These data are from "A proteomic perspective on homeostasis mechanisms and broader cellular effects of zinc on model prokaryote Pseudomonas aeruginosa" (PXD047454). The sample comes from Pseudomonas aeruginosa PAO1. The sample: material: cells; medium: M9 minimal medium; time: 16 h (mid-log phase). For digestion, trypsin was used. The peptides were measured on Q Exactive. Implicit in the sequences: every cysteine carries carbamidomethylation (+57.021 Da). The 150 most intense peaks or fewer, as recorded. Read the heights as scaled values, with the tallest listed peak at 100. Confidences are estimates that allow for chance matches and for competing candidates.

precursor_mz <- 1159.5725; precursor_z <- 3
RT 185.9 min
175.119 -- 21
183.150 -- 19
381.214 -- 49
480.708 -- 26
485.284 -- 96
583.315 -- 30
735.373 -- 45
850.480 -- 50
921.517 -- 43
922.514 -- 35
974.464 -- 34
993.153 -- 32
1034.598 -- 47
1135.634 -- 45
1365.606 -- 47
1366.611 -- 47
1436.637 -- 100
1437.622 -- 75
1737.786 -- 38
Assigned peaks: y3 +FSK at 381.214, y11 at 1365.606, y12 +A at 1436.637, y15 +TSI at 1737.786, b5 at 583.315, b8 +PAV at 850.480, b9 +A at 921.517, b10 +L at 1034.598, b11 +T at 1135.634, b9 isotope at 922.514, y11 isotope at 1366.611
ID: ERPSLPAVALTTDSSTITSIANDYSYNEVFSK [high]
Modifications: none
Calculated monoisotopic mass: 3475.6995 Da
Backbone bonds with an ion: 9 of 31
Residues whose order the peaks leave open: E1-L5, P6-V8, T12-I17, T18-I20, N22-V29, F30-K32